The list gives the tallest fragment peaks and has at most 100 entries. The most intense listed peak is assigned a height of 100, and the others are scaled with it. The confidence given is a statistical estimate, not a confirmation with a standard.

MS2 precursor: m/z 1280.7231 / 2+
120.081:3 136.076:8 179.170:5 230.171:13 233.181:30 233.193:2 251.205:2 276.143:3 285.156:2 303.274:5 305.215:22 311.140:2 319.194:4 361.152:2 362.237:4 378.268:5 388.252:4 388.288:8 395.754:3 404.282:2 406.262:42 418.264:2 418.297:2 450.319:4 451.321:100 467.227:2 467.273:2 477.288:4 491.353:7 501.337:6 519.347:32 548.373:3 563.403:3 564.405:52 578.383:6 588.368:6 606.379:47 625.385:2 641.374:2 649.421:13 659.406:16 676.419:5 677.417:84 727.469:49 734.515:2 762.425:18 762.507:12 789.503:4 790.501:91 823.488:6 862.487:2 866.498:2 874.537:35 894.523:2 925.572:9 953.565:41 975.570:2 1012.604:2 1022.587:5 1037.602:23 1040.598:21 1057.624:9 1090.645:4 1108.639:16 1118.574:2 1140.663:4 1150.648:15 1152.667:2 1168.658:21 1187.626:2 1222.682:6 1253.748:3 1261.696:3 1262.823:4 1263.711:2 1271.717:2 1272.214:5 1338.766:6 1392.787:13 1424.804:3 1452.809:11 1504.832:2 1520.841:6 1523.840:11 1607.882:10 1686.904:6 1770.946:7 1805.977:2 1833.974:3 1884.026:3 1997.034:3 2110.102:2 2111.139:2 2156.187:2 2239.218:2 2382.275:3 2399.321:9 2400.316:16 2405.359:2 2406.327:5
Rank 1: [TMTpro]-TLSAIYSQLGNAYFYLK[TMTpro], high
PTMs: a TMTpro tag on the N-terminus and a TMTpro tag on K17 | Monoisotopic mass: 2559.4234 Da | Error: +3.2 ppm | Explained intensity: 79% | Cleavages seen: 15 of 16 | From protein: G-protein-signaling modulator 1 (GPSM1, Q86YR5)
Ion assignments:
mz,ion
120.081,imm F
136.076,imm Y
285.156,int. LGN
305.215,tag ion
311.140,int. YF
378.268,a1
406.262,b1
451.321,y1
491.353,a2
501.337,b2-H2O
519.347,b2
564.405,y2
578.383,a3
588.368,b3-H2O
606.379,b3
649.421,a4
659.406,b4-H2O
677.417,b4
727.469,y3
762.507,a5
790.501,b5
874.537,y4
925.572,a6
953.565,b6
1012.604,a7
1022.587,b7-H2O
1037.602,y5
1040.598,b7
1108.639,y6
1140.663,a8
1150.648,b8-H2O
1168.658,b8
1222.682,y7
1271.717,precursor-H2O++
1272.214,precursor-NH3++
1338.766,b10
1392.787,y9
1424.804,a11
1452.809,b11
1520.841,y10
1523.840,b12
1607.882,y11
1686.904,b13
1770.946,y12
1805.977,a14
1833.974,b14
1884.026,y13
1997.034,b15

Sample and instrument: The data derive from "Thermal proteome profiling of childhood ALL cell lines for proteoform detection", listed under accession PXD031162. The sample originates from Homo sapiens. Experimental condition: material: cells; health: childhood B cell precursor acute lymphoblastic leukemia; extract: soluble protein after heat treatment; fraction: 56. For digestion, trypsin was used. MS instrument: Q Exactive HF | fragmentation: HCD.